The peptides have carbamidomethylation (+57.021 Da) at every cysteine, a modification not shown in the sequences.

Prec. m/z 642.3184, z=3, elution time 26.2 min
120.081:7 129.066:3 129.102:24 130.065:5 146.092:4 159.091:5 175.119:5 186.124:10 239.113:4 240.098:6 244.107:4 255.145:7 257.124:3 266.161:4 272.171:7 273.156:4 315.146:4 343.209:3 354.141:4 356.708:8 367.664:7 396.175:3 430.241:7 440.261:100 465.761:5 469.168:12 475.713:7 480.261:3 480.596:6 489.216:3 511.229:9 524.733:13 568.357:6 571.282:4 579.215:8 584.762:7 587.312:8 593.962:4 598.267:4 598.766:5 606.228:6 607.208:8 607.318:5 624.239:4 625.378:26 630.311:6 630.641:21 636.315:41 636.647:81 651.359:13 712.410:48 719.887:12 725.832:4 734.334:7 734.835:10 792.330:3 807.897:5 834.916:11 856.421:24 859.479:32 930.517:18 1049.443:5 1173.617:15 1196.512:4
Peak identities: y1 +R at 175.119 | y2 +P at 272.171 | y3 +A at 343.209 | y4 +P at 440.261 | y5 +K at 568.357 | y6 +G at 625.378 | y7 +S at 712.410 | y7++ at 356.708 | y8 +F at 859.479 | y8++ at 430.241 | y9 +A at 930.517 | y9++ at 465.761 | y11 +GW at 1173.617 | y11++ at 587.312 | y12++ +K at 651.359 | y13++ +H at 719.887 | y15++ +DD at 834.916 | b2 +QQ at 257.124 | b5 +DDH at 624.239 | y2-NH3 at 255.145 | b2-H2O at 239.113 | b2-NH3 at 240.098 | b3-H2O at 354.141 | b4-H2O at 469.168 | b5-H2O at 606.228 | b5-NH3 at 607.208 | b6-H2O++ at 367.664 | b7-NH3 at 792.330 | b7-H2O++ at 396.175 | b8-H2O++ at 489.216 | b9-NH3 at 1049.443 | b9-H2O++ at 524.733 | b10-NH3 at 1196.512 | b10-H2O++ at 598.267 | b13-NH3++ at 734.835 | precursor-H2O+++ at 636.315 | precursor-NH3+++ at 636.647 | int KG at 186.124 | int GW at 244.107 | int HK at 266.161 | int SGK at 273.156 | int GWA at 315.146 | imm. F at 120.081 | imm. W at 159.091 | b10-H2O++ isotope at 598.766
Sequence: QQDDHKGWAFSGKPAPR
Match confidence: very strong, 99%
Mods: none
Chemical formula: C85H125N27O25
Calculated mass: 1923.9340 Da
Error: -0.3 ppm
Matched intensity: 79%
Bond coverage: 13 of 16
Order not fixed by the main ion series: G7-W8

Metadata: Peptides were produced with trypsin as the protease. Instrument for these spectra: Orbitrap Fusion.